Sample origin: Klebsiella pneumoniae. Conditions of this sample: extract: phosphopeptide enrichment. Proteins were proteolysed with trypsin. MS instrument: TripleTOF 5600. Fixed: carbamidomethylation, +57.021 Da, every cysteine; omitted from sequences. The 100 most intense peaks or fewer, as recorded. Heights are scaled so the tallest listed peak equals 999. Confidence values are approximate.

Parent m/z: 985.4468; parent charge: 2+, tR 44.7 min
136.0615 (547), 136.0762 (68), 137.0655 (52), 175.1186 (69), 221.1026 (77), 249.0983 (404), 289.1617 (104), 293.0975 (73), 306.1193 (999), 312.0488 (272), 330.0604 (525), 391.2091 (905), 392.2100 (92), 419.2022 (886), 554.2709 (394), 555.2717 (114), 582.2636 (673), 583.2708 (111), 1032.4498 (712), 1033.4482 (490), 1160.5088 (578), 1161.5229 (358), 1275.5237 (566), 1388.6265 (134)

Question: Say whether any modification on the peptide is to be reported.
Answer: Yes, the peptide is modified: cyclisation to pyroglutamate on the N-terminus.

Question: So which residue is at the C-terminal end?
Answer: R = arginine.

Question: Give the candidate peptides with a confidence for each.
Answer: [Gln->pyro-Glu]-QHGLYIDGAPCAAQSENR - very high

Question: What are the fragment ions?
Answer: {"175.1186": "y1", "289.1617": "y2", "1032.4498": "y9", "1160.5088": "y11", "1275.5237": "y12", "1388.6265": "y13", "249.0983": "b2", "306.1193": "b3", "419.2022": "b4", "582.2636": "b5", "221.1026": "a2", "391.2091": "a4", "554.2709": "a5", "136.0762": "immonium Y", "392.2100": "a4 13C", "555.2717": "a5 13C", "583.2708": "b5 13C", "1033.4482": "y9 13C"}

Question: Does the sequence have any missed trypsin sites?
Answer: Zero.